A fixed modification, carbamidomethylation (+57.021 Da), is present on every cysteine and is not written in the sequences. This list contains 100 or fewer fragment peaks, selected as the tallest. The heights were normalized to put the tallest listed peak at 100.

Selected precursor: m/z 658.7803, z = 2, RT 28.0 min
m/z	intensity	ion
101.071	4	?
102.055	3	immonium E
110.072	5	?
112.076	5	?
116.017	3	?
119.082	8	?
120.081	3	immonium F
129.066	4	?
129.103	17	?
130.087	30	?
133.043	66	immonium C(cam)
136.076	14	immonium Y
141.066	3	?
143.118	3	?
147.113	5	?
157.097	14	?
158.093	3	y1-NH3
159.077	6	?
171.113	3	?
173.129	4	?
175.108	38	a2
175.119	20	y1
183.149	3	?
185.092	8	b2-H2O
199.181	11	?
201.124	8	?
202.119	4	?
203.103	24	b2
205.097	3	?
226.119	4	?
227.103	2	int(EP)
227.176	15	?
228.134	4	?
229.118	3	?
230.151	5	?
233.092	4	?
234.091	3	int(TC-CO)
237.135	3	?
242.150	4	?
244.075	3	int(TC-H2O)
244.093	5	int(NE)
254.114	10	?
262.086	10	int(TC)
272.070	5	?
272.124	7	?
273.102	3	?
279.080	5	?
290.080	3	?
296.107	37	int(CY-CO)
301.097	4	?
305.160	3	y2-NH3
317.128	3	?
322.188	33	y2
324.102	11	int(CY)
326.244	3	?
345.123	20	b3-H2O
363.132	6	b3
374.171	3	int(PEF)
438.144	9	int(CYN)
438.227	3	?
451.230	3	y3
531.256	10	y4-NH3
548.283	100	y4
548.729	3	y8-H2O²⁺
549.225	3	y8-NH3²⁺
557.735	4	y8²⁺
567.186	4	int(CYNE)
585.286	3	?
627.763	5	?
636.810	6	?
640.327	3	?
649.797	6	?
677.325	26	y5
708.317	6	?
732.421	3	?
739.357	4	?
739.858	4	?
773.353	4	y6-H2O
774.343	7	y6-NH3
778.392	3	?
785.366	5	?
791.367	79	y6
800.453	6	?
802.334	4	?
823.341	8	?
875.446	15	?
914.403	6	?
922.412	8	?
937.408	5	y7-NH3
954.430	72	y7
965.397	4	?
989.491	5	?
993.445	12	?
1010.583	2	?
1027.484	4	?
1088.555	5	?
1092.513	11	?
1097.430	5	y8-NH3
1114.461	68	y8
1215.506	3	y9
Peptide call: TTCYNEPEFR
ID confidence: firm, 99%
Mods: only the fixed ones | Theoretical neutral mass: 1315.5503 Da | Precursor mass error: -3.2 ppm | Cleavages seen: 9 of 9 | Order taken from the database: none

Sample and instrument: Protease: trypsin. For these measurements the instrument was Q Exactive HF.